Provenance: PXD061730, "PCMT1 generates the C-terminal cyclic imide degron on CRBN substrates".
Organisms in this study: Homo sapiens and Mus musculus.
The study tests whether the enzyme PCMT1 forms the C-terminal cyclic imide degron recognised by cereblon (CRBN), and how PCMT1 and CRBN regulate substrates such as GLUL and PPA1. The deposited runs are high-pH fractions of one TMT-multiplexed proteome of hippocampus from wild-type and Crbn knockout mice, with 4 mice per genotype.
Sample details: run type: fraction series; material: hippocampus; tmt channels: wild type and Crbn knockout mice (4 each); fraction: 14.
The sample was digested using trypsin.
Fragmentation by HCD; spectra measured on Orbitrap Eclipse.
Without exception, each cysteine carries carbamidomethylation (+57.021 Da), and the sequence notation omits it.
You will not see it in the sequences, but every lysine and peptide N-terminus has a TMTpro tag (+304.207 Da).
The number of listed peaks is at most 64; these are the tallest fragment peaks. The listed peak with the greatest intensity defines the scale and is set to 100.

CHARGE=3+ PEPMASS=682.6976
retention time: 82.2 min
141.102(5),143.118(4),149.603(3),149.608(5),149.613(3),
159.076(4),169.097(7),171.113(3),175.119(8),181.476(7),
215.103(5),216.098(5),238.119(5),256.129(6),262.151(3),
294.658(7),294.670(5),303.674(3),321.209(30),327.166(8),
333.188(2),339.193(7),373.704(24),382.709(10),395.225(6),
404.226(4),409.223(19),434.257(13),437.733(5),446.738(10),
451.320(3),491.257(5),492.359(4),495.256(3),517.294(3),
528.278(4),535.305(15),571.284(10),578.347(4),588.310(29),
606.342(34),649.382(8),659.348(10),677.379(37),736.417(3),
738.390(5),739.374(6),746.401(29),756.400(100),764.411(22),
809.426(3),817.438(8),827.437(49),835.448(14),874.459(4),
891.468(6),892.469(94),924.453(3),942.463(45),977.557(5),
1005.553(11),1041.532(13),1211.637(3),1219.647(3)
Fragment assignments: 175.119 is y1 +R | 262.151 is y2 +S | 333.188 is y3 +A | 404.226 is y4 +A | 491.257 is y5 +S | 588.310 is y6 +P | 294.658 is y6++ | 659.348 is y7 +A | 756.400 is y8 +P | 827.437 is y9 +A | 942.463 is y10 +D | 1041.532 is y11 +V | 1211.637 is y13 +GL | 434.257 is b1 +Q(+0.98) | 535.305 is b2 +T | 606.342 is b3 +A | 677.379 is b4 +A | 764.411 is b5 +S | 835.448 is b6 +A | 892.469 is b7 +G | 1005.553 is b8 +L | 1219.647 is b10 +VD | 571.284 is y6-NH3 | 738.390 is y8-H2O | 739.374 is y8-NH3 | 809.426 is y9-H2O | 924.453 is y10-H2O | 517.294 is b2-H2O | 746.401 is b5-H2O | 817.438 is b6-H2O | 874.459 is b7-H2O | 578.347 is a3 | 649.382 is a4 | 736.417 is a5 | 977.557 is a8 | 141.102 is internal AP-CO | 143.118 is internal GL-CO | 159.076 is internal AS | 169.097 is internal AP | 171.113 is internal GL | 215.103 is internal VD | 216.098 is internal SAG | 238.119 is internal APS-H2O | 256.129 is internal APS | 327.166 is internal APSA | 495.256 is internal PAPSAA
Interpretation: Q(+0.98)TAASAGLVDAPAPSAASR (99%)
Elemental formula: C80[13C]7H145N23[15N]2O31; Theoretical neutral mass: 2045.0714 Da; Mass error: -0.2 ppm; Share of listed intensity explained: 81%; Source protein: Synapsin-2 (Syn2, Q64332); Organism: Mus musculus; Precursor neutral mass: 2045.071 Da